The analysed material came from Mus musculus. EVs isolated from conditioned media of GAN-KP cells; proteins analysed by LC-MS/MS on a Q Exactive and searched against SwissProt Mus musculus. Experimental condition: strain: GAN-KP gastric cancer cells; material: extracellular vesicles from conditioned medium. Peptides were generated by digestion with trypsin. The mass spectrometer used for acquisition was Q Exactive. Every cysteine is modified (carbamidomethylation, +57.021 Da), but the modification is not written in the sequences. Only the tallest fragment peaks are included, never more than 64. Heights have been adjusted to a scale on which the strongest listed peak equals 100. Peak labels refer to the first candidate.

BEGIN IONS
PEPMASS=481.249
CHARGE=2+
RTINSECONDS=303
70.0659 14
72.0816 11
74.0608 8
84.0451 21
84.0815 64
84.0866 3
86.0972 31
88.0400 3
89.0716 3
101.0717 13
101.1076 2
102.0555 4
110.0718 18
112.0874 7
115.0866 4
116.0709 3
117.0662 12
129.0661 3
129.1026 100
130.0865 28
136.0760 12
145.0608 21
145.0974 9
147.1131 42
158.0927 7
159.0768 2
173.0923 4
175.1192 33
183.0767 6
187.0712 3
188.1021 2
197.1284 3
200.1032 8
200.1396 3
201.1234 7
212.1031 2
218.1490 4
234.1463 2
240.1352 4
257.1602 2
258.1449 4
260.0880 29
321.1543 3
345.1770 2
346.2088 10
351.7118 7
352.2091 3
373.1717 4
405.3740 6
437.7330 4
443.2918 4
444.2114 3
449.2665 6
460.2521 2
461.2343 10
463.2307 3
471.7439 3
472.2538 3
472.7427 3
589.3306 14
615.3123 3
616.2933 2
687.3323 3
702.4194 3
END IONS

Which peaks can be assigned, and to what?
147.11 = y1 | 346.21 = y3 | 461.23 = y4 | 589.33 = y5 | 702.42 = y6 | 351.71 = y6 2+ | 437.73 = y8 2+ | 145.06 = b2 | 260.09 = b3 | 373.17 = b4 | 616.29 = b6 | 687.33 = b7 | 129.10 = y1-H2O | 130.09 = y1-NH3 | 257.16 = y2-H2O | 258.14 = y2-NH3 | 444.21 = y4-NH3 | 117.07 = a2 | 345.18 = a4 | 472.74 = parent-NH3 2+ | 84.05 = Imm-Q-NH3 | 84.08 = Imm-K-NH3 | 86.10 = Imm-L/I | 88.04 = Imm-D | 101.07 = Imm-Q | 101.11 = Imm-K

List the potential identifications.
SGDLKDAQK
Match probability: 99%
Runners-up: none

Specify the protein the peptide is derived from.
Solute carrier family 12 member 6 (Slc12a6, Q924N4), residues 506 to 514 (other genes whose proteins hold it: 3).

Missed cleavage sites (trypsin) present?
Yes, 1; the enzyme did not cut after K5.